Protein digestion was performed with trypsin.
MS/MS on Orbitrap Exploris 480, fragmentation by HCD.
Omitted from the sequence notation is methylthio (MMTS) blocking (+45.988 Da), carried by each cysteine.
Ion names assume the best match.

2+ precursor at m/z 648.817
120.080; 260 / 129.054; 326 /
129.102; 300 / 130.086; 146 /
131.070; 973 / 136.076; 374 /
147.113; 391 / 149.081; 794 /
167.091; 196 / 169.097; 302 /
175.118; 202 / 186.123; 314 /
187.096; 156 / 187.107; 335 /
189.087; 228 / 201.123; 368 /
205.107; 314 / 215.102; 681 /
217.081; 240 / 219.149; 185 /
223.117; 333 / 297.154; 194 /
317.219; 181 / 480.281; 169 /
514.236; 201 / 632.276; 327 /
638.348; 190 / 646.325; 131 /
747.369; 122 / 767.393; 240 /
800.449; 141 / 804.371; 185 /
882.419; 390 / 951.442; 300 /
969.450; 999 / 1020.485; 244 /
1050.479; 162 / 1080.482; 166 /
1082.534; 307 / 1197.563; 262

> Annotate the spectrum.
147.113 is y(1), 317.219 is y(3), 480.281 is y(4), 638.348 is y(6), 767.393 is y(7), 882.419 is y(8), 969.450 is y(9), 1082.534 is y(10), 1197.563 is y(11), 215.102 is b(2), 129.102 is y(1)-H2O, 130.086 is y(1)-NH3, 951.442 is y(9)-H2O, 187.107 is a(2), 189.087 is internal ES-CO, 201.123 is internal LS, 217.081 is internal ES, 136.076 is Imm-Y

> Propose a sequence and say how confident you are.
VDLSDESAYAVK
Chance of being right: 99%